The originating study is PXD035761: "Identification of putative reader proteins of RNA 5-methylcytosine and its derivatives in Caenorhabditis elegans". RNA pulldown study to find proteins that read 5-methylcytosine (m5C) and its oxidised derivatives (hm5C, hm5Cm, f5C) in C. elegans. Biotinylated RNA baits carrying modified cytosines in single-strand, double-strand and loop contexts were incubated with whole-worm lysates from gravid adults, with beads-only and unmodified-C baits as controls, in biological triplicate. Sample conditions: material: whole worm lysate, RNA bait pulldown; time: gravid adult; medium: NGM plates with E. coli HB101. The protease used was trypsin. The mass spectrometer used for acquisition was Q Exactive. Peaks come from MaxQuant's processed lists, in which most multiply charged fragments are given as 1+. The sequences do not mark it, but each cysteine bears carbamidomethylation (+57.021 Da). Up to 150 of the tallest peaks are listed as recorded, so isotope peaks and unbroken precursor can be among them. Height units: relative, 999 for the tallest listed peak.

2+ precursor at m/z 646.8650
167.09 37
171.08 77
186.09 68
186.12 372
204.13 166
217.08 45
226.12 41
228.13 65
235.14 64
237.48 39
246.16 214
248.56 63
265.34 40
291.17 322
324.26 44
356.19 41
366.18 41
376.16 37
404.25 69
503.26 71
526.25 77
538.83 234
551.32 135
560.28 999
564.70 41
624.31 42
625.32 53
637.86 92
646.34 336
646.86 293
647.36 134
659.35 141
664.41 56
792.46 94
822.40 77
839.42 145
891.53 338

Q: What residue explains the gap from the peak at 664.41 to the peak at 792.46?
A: A gap of 128.05 fits glutamine (Q), residue mass 128.06.

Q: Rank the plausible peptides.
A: TDGKVQIFLSGK
Estimated confidence: confident, 99%

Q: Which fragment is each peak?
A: 186.12 is y_2-H2O; 204.13 is y_2; 217.08 is b_2; 291.17 is y_3; 404.25 is y_4; 538.83 is y_10^2; 551.32 is y_5; 637.86 is p-H2O^2; 646.86 is p^2; 647.36 is p^2 isotope; 664.41 is y_6; 792.46 is y_7; 891.53 is y_8

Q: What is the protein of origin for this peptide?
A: Large ribosomal subunit protein eL24 (rpl-24, O01868), residues 24 to 35.